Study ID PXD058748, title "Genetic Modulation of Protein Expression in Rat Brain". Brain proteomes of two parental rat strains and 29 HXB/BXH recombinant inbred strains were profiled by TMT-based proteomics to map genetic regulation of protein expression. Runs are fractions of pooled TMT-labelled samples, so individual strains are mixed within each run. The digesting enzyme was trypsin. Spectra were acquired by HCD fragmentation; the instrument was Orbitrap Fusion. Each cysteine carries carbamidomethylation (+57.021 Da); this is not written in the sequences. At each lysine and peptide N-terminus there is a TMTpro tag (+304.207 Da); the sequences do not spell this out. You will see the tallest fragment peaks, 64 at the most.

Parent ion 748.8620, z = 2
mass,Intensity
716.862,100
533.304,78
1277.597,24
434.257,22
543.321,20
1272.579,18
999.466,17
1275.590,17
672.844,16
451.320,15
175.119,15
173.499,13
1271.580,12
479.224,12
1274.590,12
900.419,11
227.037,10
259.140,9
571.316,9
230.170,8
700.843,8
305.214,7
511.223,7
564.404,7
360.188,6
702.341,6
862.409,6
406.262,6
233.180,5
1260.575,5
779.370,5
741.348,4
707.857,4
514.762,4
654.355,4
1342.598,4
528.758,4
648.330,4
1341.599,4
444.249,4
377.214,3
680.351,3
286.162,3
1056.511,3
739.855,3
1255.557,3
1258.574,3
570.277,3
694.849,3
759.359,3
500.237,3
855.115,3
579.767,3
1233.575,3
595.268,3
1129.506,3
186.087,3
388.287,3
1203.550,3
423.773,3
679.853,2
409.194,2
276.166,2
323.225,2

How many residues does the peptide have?
Number of residues: 10.

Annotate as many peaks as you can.
y1 +R = 175.12, y2 +T = 276.17, y3 +T = 377.21, y5 +GV = 533.30, y6 +D = 648.33, y7 +M = 779.37, b1 +E = 434.26, b2 +H = 571.32, b6^2+ = 511.22, y2-NH3 = 259.14, y3-NH3 = 360.19, y8-CH4SO = 862.41, y9-CH4SO = 999.47, b3-CH4SO = 654.36, b5-CH4SO = 900.42, b7-CH4SO = 1056.51, b8-H2O = 1203.55, a1 = 406.26, a2 = 543.32, p-CH4SO^2+ = 716.86, p-H2O^2+ = 739.86, tag ion = 305.21

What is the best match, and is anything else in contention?
#1 EHM[Oxidation]MDGVTTR | 95%

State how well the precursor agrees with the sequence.
The theoretical m/z is 748.8615, which gives an error of +0.7 ppm.